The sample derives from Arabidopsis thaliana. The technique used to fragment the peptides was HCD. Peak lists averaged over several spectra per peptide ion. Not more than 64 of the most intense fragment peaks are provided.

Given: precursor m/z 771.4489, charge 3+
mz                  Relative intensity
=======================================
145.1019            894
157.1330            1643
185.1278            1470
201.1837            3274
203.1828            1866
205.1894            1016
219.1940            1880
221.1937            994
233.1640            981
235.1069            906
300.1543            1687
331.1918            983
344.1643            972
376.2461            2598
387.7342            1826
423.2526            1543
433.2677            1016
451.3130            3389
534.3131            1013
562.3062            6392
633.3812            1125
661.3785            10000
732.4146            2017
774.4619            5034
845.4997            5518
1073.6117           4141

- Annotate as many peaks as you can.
  451.3130 is y1 | 376.2461 is b1 | 433.2677 is b2 | 562.3062 is b3 | 661.3785 is b4 | 774.4619 is b5 | 845.4997 is b6 | 1073.6117 is b8 | 534.3131 is a3 | 633.3812 is a4 | 157.1330 is internal IA-CO | 185.1278 is internal IA | 300.1543 is internal ALD

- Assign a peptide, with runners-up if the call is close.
  (itraq8)-AGEVIALDFIESAIQK(itraq8), confident

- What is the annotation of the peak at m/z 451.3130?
  m/z: 451.3130 | Ion: y1 | Description: the last residue (K), charge 1+

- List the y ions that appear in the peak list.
  y1.

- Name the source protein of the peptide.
  Phosphoethanolamine N-methyltransferase 2 (NMT2, Q944H0), residues 75 to 90.

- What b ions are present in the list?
  b1, b2, b3, b4, b5, b6 and b8.